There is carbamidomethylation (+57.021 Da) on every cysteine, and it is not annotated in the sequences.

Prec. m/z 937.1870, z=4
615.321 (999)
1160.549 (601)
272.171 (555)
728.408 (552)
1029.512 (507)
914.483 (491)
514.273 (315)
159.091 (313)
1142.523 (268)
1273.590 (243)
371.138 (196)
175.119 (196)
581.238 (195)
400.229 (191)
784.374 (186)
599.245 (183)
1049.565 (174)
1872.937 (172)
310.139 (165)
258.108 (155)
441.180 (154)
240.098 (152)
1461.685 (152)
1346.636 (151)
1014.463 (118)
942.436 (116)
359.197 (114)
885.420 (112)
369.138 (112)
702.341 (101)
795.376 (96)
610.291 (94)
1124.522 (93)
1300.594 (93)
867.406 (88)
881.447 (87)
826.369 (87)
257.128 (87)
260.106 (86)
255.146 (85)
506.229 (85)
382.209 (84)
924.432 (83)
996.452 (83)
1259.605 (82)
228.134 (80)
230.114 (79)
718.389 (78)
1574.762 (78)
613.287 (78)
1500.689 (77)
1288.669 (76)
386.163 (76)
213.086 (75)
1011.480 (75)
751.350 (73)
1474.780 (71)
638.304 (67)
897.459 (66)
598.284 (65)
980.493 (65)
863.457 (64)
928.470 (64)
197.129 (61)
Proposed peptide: GTPPDMPVFTEQMQVQQEQLDSVMDWLTNQPR
Confidence: almost certain, 99%
Mass error: -0.9 ppm; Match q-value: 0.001; Order not shown by the fragments: G1-M6, P7-V8, T10-Q12, M13-Q19, D21-V23
Fragment annotation: imm. W 159.091, y1 175.119, PV internal 197.129, PD internal 213.086, a3 228.134, EQ-28 internal 230.114, EQ-18 internal 240.098, y2-17 255.146, EQ internal 258.108, QM internal 260.106, y2 272.171, PPD internal 310.139, y3 400.229, PPDM internal 441.180, y4 514.273, b6-18 581.238, b6 599.245, y5 615.321, PVFTEQ internal 702.341, y6 728.408, b8 795.376, y7-17 897.459, y7 914.483, b9-18 924.432, b9 942.436, y8 1029.512, y9 1160.549, b12 1300.594, y12 1461.685, y13 1574.762

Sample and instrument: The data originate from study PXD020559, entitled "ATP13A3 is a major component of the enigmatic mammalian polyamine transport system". The sample was obtained from Cricetulus griseus. Experimental condition: strain: CHO cells; material: cells; extract: membrane fraction. Proteolysis: trypsin. Analysis was carried out on Q Exactive HF. Peaks come from MaxQuant's processed lists, in which most multiply charged fragments are given as 1+.